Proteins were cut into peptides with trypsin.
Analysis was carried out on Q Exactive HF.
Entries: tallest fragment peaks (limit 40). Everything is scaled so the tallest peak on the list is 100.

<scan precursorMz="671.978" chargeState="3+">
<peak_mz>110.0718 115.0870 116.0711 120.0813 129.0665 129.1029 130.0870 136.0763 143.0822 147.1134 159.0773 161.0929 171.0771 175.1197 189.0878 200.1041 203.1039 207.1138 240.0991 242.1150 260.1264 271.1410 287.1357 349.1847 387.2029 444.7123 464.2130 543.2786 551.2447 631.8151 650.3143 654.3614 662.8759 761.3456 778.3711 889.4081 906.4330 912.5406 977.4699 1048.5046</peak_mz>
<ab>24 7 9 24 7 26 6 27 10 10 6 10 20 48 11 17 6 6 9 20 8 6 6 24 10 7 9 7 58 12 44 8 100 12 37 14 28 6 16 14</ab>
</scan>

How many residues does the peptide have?
Residues: 19.

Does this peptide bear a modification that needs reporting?
No, none to report.

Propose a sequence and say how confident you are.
{"STAYEQSAQAAQQVSDSSR": 0.99}

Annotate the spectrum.
175.1197 [y1] | 349.1847 [y3] | 464.2130 [y4] | 551.2447 [y5] | 650.3143 [y6] | 778.3711 [y7] | 906.4330 [y8] | 977.4699 [y9] | 1048.5046 [y10] | 189.0878 [b2] | 260.1264 [b3] | 761.3456 [y7-NH3] | 889.4081 [y8-NH3] | 444.7123 [y8-H2O 2+] | 171.0771 [b2-H2O] | 242.1150 [b3-H2O] | 161.0929 [a2] | 115.0870 [internal AA-CO] | 143.0822 [internal AA] | 159.0773 [internal SA] | 200.1041 [internal AQ] | 271.1410 [internal AQA] | 287.1357 [internal QSA] | 136.0763 [immonium Y]

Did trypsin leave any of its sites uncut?
There are none.

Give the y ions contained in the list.
y1, y3, y4, y5, y6, y7, y8, y9 and y10.

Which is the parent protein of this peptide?
Laminin subunit beta-3 (LAMB3, Q13751), residues 719 to 737.